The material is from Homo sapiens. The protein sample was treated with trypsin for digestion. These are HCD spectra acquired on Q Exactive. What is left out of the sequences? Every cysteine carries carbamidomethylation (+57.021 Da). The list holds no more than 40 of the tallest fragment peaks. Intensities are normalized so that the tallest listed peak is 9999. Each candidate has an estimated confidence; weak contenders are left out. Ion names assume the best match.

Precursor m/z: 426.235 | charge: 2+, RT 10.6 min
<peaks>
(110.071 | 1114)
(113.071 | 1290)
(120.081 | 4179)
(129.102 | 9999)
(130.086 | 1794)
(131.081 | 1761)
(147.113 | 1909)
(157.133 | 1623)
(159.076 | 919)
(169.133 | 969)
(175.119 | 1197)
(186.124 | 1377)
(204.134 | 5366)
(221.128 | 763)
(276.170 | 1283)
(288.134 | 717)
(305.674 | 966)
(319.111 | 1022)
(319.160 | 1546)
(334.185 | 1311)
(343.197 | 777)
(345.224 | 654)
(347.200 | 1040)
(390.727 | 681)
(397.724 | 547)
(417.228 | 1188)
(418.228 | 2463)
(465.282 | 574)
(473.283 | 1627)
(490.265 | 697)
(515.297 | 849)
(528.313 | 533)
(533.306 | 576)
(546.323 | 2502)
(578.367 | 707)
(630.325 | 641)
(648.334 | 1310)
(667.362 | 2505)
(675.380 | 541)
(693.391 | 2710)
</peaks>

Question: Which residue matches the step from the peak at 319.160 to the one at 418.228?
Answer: The separation is 99.068, consistent with valine (V) at residue mass 99.068.

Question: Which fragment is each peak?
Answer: 147.113 -> y1, 204.134 -> y2, 319.160 -> y3, 418.228 -> y4, 546.323 -> y5, 693.391 -> y6, 347.200 -> y6(2+), 397.724 -> y7(2+), 159.076 -> b2, 533.306 -> b5, 648.334 -> b6, 129.102 -> y1-H2O, 130.086 -> y1-NH3, 186.124 -> y2-H2O, 528.313 -> y5-H2O, 675.380 -> y6-H2O, 288.134 -> b3-H2O, 515.297 -> b5-H2O, 630.325 -> b6-H2O, 131.081 -> a2, 417.228 -> precursor-H2O(2+), 276.170 -> internal-FK, 343.197 -> internal-KVD, 490.265 -> internal-FKVD, 120.081 -> imm F

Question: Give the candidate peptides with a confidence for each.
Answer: GTFKVDGK
How sure: firm

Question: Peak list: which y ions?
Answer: y1, y2, y3, y4, y5, y6 and y7.